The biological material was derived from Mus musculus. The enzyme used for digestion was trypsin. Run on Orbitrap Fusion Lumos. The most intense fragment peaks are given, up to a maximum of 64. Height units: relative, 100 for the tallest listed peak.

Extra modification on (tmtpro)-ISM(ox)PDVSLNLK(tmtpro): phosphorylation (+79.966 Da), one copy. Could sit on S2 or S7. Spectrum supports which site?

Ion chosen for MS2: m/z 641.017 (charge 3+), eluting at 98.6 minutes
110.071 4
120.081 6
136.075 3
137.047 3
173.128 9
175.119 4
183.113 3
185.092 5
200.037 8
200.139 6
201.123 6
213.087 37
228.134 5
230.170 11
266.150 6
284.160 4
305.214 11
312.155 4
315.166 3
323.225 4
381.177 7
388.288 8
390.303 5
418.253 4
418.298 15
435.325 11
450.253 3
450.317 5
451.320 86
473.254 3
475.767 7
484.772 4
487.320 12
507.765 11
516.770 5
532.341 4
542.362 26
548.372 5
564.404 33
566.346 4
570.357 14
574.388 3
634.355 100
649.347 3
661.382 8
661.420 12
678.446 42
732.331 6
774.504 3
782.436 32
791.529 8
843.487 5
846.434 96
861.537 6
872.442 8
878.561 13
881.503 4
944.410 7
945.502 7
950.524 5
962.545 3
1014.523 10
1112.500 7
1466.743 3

b3 at 732.331, y5 at 878.561 and b5 at 944.410 will fit S2 but will not fit S7. The modified residue is S2: (tmtpro)-IS(ph)M(ox)PDVSLNLK(tmtpro).

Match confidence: 99%
Fragment annotation: int. SL-CO (173.128), int. SL-H2O (183.113), int. PD-CO (185.092), int. LN-CO (200.139), int. SL (201.123), int. PD (213.087), int. LN (228.134), intact tag (305.214), int. PDV (312.155), int. SLN (315.166), a1 (390.303), b1 (418.298), y1 (451.320), b2-H3PO4 (487.320), y2 (564.404), b3-H3PO4 (634.355), y3-NH3 (661.420), y3 (678.446), b3 (732.331), y4-NH3 (774.504), y4 (791.529), b5-H3PO4 (846.434), y5-NH3 (861.537), y5 (878.561), b5 (944.410), b6-H3PO4 (945.502), b7-H2O (1112.500)